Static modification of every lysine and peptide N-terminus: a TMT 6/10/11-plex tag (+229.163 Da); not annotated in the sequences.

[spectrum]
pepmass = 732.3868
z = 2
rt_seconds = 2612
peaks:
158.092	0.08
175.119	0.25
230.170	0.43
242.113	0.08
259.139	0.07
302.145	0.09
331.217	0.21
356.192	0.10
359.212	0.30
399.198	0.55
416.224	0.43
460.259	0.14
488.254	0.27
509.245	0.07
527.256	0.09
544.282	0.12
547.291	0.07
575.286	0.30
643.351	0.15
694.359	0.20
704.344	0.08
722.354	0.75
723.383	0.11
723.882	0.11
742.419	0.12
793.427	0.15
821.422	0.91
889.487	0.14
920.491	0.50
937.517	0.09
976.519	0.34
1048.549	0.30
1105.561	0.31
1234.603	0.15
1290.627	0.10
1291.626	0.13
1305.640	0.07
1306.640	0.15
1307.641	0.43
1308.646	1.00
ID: EESFVVQPGSR
Chance of being right: 0.99
Molecular formula: C61[13C]4H103N16[15N]O21
Monoisotopic mass: 1462.7619 Da
Error: -1.9 ppm
Share of listed intensity explained: 76%
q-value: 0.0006
Organism: Drosophila melanogaster
Observed mass: 1462.759 Da
What each peak is:
y1-NH3: 158.092
y1: 175.119
cleaved tag: 230.170
internal PGS: 242.113
y3-NH3: 302.145
a1: 331.217
b1: 359.212
y4-NH3: 399.198
y4: 416.224
a2: 460.259
b2: 488.254
y5-NH3: 527.256
y5: 544.282
a3: 547.291
b3: 575.286
y6: 643.351
a4: 694.359
b4-H2O: 704.344
b4: 722.354
p-H2O^2: 723.383
p-H2O^2 13C: 723.882
y7: 742.419
a5: 793.427
b5: 821.422
y8: 889.487
b6: 920.491
y9: 976.519
b7: 1048.549
y10: 1105.561

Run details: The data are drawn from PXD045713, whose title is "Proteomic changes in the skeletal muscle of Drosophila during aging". Species of origin: Drosophila melanogaster. The sample: run type: fraction series; strain: w1118; material: thorax (skeletal muscle), male; mixed conditions: age 1 week and 8 weeks; fraction: 3. Protease for the digest: trypsin. Instrument: Orbitrap Fusion (fragmentation by HCD).